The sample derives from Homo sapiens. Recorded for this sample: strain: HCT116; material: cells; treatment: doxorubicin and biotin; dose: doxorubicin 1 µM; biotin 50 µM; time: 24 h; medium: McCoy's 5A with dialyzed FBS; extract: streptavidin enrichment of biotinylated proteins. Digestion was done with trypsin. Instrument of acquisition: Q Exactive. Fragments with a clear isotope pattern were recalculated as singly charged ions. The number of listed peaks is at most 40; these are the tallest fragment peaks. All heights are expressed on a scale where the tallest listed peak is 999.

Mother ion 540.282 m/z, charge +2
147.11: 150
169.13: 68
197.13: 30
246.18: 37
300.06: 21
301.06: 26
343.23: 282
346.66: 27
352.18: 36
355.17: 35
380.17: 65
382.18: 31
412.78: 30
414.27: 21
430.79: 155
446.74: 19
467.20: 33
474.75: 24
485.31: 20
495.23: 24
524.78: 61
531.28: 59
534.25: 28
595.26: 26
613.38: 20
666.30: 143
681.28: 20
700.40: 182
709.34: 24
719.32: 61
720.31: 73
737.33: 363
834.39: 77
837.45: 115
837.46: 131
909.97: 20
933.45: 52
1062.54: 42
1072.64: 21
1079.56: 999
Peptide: GGQHSQAAPVK (firm, 99%)
Modified residues: none
Chemical formula: C45H74N16O15
Calculated monoisotopic mass: 1078.5520 Da
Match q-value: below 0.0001
From protein: Ligand-dependent nuclear receptor-interacting factor 1 (LRIF1, Q5T3J3)
Protein's organism: Homo sapiens
Stretches of unproven order: G1-Q3
Annotation:
1079.56 → p
737.33 → b8
343.23 → y3
700.40 → y7
147.11 → y1
666.30 → b7
837.46 → y8
834.39 → b9
720.31 → b8-NH3
169.13 → int(PV-CO)
380.17 → b4
719.32 → b8-H2O
531.28 → p-H2O 2+
933.45 → b10
246.18 → y2
352.18 → a4
467.20 → b5
197.13 → int(PV)
595.26 → b6
474.75 → y9-NH3 2+
709.34 → a8
414.27 → y4
613.38 → y6
485.31 → y5